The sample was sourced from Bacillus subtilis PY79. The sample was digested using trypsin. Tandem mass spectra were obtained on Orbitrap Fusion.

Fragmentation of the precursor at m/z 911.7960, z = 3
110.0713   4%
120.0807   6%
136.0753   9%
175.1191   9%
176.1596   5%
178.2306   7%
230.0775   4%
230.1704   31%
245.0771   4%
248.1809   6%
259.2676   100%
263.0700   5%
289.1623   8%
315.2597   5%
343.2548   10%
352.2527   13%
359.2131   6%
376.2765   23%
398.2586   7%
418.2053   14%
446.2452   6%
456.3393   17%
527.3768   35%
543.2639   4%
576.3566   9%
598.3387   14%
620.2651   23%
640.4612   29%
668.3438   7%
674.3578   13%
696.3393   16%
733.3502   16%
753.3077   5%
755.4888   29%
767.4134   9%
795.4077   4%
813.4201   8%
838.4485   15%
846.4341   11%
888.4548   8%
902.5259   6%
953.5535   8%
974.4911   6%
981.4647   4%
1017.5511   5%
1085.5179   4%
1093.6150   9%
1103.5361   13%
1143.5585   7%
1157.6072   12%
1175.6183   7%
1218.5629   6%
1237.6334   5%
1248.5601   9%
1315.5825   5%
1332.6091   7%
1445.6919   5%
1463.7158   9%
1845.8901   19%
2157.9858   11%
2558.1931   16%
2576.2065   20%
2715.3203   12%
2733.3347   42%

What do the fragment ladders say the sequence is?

Precursor m/z 911.7960, charge 3+, neutral mass 2732.366 Da.

Take water plus a proton (19.018) as the start and read the y series from the C-terminus:
y1 175.1191: +156.1013 = R
y2 289.1623: +114.0432 = N
y3 418.2053: +129.0430 = E
y5 620.2651: +202.0598 = a gap that fits A + M, or D + S (order open)
y6 733.3502: +113.0851 = L/I
y7 846.4341: +113.0839 = L/I
y8 974.4911: +128.0570 = Q
y9 1103.5361: +129.0450 = E
y10 1218.5629: +115.0268 = D
y11 1332.6091: +114.0462 = N
y12 1445.6919: +113.0828 = L/I
Final y -> MH+: 1287.68 = residues left unassigned

The b series goes from the N-terminus, and its starting value is a proton (1.007):
b1 343.2548: +342.2475 = L/I with the terminal +229.16
b2 456.3393: +113.0845 = L/I
b3 527.3768: +71.0375 = A
b4 640.4612: +113.0844 = L/I
b5 755.4888: +115.0276 = D
b6 902.5259: +147.0371 = M(+15.99)
b7 1017.5511: +115.0252 = D
b9 1175.6183: +158.0672 = a gap that fits A + S, or G + T (order open)

Joining the ladders at b 1175.6183 and y 1445.6919: 113.07 = L/I

Result: (tmt)-LLALDM(ox)D[158.0672 Da]LLNDEQLL[202.0598 Da]ENR, incomplete where a mass is shown. I and L are not distinguished.

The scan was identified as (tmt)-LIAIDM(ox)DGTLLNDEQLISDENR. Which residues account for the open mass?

158.0672 = GT (calculated 158.069)
202.0598 = SD (calculated 202.059)
Calculated mass 2732.374 Da; observed 2732.366 Da.

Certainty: 99%
Annotation:
y1 175.12
tag ion 230.17
y2 289.16
a1 315.26
b1 343.25
y3 418.21
b2 456.34
b3 527.38
y9-H2O++ 543.26
y5 620.27
b4 640.46
y6 733.35
b5 755.49
y7 846.43
b6 902.53
b7-CH4SO 953.55
y8 974.49
b7 1017.55
y9-H2O 1085.52
y9 1103.54
b9-H2O 1157.61
b9 1175.62
y10 1218.56
y11-NH3 1315.58
y11 1332.61
y12 1445.69